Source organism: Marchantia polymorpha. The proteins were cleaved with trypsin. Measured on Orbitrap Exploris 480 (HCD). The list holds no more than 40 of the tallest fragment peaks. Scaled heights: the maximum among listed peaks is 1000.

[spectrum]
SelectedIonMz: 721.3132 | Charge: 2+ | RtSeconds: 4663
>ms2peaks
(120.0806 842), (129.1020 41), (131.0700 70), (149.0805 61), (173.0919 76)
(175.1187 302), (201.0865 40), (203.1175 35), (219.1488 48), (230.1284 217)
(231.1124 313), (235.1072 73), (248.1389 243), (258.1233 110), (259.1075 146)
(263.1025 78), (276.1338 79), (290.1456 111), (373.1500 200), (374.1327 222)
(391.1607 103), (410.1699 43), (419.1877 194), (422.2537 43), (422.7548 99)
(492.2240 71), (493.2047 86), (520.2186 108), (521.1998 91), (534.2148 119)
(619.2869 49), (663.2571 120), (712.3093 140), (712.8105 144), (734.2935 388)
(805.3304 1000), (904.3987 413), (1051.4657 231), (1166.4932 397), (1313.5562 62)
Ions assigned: immonium F (120.0806) | AE-CO internal (173.0919) | y1 (175.1187) | AE internal (201.0865) | FD-CO internal (235.1072) | a2 (248.1389) | b2-H2O (258.1233) | b2-NH3 (259.1075) | FD internal (263.1025) | b2 (276.1338) | y2 (290.1456) | b3-H2O (373.1500) | b3-NH3 (374.1327) | b3 (391.1607) | FDF internal (410.1699) | y3 (419.1877) | b4-H2O (520.2186) | b4-NH3 (521.1998) | y4 (534.2148) | b5-H2O (619.2869) | y5 (663.2571) | precursor-H2O++ (712.3093) | precursor-H2O++ M+1 (712.8105) | y6 (734.2935) | y7 (805.3304) | y8 (904.3987) | y9 (1051.4657) | y10 (1166.4932) | y11 (1313.5562)
Match: QFDFVAAEDEDR - secure
Theoretical neutral mass: 1440.6157 Da
Precursor mass error: -2.7 ppm
Explained intensity: 85%
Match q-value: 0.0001
Order taken from the database: none